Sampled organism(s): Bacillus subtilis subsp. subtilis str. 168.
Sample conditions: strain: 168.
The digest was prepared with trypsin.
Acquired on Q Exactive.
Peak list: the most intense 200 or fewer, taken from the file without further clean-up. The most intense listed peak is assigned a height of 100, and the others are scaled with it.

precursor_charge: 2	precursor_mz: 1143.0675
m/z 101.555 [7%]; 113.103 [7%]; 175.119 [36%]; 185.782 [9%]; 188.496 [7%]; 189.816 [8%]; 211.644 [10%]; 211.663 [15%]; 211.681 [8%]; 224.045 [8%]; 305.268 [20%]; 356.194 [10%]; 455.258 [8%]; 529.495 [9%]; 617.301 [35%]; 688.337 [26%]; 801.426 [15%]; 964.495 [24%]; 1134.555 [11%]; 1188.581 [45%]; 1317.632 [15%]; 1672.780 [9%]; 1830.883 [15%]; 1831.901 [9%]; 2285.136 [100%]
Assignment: AGLNVGTNQLESHYLAGGNVDR, good
Precursor error: +0.4 ppm | Intensity explained: 75% | Bonds covered: 9 of 21 | Source protein: Flotillin-like protein FloA (floA, P54466) | Residues: 69-90 | Taxon: Bacillus subtilis | Observed mass: 2284.120 Da | Stretches of unproven order: A1-N4, G6-L10, S12-H13, G17-D21
Identified fragments: 175.119 = y1 +R | 617.301 = y6 | 688.337 = y7 +A | 801.426 = y8 +L | 964.495 = y9 +Y | 1188.581 = y11 +SH | 1317.632 = y12 +E | 1830.883 = y17 | 356.194 = b4 | 455.258 = b5 +V | 1134.555 = p-NH3++ | 2285.136 = p | 1831.901 = y17 isotope